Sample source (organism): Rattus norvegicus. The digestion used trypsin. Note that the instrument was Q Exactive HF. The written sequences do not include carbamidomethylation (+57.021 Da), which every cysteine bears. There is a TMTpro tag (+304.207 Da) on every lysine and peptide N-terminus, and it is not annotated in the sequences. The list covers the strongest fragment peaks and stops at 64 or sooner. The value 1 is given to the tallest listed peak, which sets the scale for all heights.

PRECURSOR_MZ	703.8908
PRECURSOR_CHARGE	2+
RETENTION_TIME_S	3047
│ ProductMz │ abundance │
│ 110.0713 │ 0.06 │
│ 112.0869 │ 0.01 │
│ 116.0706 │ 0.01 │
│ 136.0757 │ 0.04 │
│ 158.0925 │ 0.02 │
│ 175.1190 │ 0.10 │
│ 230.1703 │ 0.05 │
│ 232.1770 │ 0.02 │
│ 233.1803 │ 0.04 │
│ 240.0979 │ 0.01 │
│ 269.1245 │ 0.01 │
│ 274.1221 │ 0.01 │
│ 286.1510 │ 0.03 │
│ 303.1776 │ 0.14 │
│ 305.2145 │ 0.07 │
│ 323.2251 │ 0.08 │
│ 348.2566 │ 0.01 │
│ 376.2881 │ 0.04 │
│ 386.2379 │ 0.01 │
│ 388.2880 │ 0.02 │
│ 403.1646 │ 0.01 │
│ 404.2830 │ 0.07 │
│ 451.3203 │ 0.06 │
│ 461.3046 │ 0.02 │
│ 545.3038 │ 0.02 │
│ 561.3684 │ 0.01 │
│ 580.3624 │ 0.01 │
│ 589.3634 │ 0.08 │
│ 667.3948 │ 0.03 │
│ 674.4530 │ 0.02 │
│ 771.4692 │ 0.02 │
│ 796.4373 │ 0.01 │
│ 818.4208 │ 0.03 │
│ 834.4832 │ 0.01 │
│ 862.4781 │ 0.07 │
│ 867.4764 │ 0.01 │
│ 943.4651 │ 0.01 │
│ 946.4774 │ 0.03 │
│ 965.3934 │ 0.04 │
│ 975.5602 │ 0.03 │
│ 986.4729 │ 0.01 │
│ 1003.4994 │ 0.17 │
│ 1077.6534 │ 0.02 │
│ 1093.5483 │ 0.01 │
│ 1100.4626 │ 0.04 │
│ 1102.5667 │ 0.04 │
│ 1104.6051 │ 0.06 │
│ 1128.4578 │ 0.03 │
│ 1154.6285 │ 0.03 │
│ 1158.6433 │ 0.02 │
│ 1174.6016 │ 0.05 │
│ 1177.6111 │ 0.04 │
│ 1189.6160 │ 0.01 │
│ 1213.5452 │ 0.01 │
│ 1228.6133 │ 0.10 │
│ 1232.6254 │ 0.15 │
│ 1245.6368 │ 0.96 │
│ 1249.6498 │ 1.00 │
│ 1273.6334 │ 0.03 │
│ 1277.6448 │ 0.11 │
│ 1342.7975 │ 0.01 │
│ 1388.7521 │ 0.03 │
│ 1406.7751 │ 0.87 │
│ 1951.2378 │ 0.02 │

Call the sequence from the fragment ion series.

The neutral mass calculated from the precursor m/z 703.8908 and charge 2+ is 1405.767 Da.

Take water plus a proton (19.018) as the start and read the y series from the C-terminus:
y1 175.1190: +156.1012 = R
y2 303.1776: +128.0586 = Q
y4 545.3038: +242.1262 = a gap consistent with E + L/I
y6 818.4208: +273.1170 = a gap consistent with C(+57.02) + L/I, or S + W
y7 946.4774: +128.0566 = Q
y8 1003.4994: +57.0220 = G
Difference between MH+ and the last y ion: 403.27 = V with the terminal +304.21

Here is the b series, read from the N-terminus and starting from a proton (1.007):
b1 404.2830: +403.2757 = V with the terminal +304.21
b2 461.3046: +57.0216 = G
b3 589.3634: +128.0588 = Q
b5 862.4781: +273.1147 = a gap consistent with C(+57.02) + L/I, or S + W
b6 975.5602: +113.0821 = L/I
b7 1104.6051: +129.0449 = E
Delta mass, final b ion to full peptide (MH+ minus water): 284.16 = a gap consistent with Q + R

What the steps support is VGQ[273.1147]LEQR; they leave the rest open. Any L could be I.

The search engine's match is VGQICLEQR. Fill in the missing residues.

The gap of 273.1147 is IC[+57.0215], calculated 273.115.
The whole peptide comes to 1405.767 Da, against 1405.767 measured.

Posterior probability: 0.99
Fragment annotation: immonium R-NH3 (112.0869), y1-NH3 (158.0925), y1 (175.1190), y2-NH3 (286.1510), y2 (303.1776), whole tag (305.2145), a1 (376.2881), b1 (404.2830), b2 (461.3046), y4 (545.3038), a3 (561.3684), b3 (589.3634), y6 (818.4208), a5 (834.4832), b5 (862.4781), y7 (946.4774), b6 (975.5602), y8-NH3 (986.4729), y8 (1003.4994), b7 (1104.6051), precursor (1406.7751)